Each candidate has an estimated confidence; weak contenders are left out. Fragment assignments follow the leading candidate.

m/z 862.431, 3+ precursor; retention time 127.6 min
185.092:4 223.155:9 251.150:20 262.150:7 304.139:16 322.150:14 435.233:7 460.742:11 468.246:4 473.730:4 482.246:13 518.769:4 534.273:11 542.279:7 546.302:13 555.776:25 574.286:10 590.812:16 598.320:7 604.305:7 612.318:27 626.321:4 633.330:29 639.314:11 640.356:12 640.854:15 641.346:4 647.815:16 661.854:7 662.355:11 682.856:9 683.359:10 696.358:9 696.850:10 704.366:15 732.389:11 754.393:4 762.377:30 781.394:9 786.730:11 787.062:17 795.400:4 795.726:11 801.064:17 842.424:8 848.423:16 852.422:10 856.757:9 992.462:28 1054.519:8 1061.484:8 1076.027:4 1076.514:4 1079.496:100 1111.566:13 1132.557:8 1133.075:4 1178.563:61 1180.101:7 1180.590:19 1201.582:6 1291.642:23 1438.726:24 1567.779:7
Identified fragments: 185.092 b2, 223.155 HL-CO internal, 251.150 HL internal, 262.150 y2, 304.139 b3-H2O, 322.150 b3, 435.233 b4, 546.302 y5, 574.286 b9 2+, 633.330 y6, 639.314 b10-NH3 2+, 647.815 b10 2+, 704.366 b11 2+, 762.377 y7, 801.064 y20 3+, 852.422 y15 2+, 856.757 precursor-NH3 3+, 992.462 y9, 1061.484 y10-H2O, 1076.027 y18 2+, 1079.496 y10, 1132.557 y19 2+, 1178.563 y11, 1291.642 y12, 1438.726 y13
ID: SPHLEK(carb)FHQFLVSETESGNISR
P(correct): 0.98
Mods: carbamylation on K6 | Calculated monoisotopic mass: 2584.2670 Da | Intensity explained: 56% | Bonds covered: 13 of 21 | Source protein: RNA cytosine C(5)-methyltransferase NSUN2 (NSUN2, Q08J23) | Order not shown by the fragments: S1-P2, E5-F7, H8-Q9, E14-T15, G18-I20, S21-R22

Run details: The origin of the sample is Homo sapiens. Conditions of this sample: strain: LoVo. Cleaved with trypsin. Fragmented by HCD.